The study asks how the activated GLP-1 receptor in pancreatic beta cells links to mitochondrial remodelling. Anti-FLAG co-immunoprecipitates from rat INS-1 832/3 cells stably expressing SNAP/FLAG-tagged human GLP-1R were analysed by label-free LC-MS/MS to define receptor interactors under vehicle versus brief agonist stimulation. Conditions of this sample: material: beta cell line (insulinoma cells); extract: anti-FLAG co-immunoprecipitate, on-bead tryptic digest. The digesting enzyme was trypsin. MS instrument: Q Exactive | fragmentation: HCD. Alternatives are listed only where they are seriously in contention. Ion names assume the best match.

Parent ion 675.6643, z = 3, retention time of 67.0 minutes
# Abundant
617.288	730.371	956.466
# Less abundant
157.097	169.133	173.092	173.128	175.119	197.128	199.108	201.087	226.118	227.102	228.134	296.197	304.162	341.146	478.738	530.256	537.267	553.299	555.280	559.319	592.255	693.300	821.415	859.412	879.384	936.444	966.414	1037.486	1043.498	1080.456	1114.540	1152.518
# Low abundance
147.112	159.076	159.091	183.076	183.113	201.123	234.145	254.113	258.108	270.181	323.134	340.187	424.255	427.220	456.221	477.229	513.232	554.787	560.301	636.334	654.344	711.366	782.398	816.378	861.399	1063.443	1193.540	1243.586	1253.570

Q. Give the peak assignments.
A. y8 (956.466), y6 (730.371), y5 (617.288), y4 (530.256), y9 (1043.498), y8(2+) (478.738), int PE (227.102), y7 (859.412), int PV-CO (169.133), int VQ (228.134), y1 (175.119), int PV (197.128), b4-H2O (341.146), b6 (555.280), y2 (304.162), y10 (1114.540), b6-H2O (537.267), int LS-CO (173.128), int PE-CO (199.108), int PVVQE (553.299), a2 (173.092), int PVV (296.197), b2 (201.087), int QE (258.108), int LS (201.123), b7-H2O (636.334), y11 (1243.586), b8 (782.398), int PVVQ (424.255), y4-NH3 (513.232), b3-H2O (254.113), b7 (654.344), int LS-H2O (183.113), b2-H2O (183.076), int AS (159.076), int PEL (340.187), int SPEL (427.220)

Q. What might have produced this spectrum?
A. EAASPVVQEASPELSPEER (prob. 0.99)

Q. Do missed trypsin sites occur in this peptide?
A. Missed sites: 0.

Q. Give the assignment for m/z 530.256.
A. The annotation at m/z 530.256 is y4, which stands for the last 4 residues (PEER), charge 1+.

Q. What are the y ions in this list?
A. y1, y2, y4, y5, y6, y7, y8, y9, y10 and y11.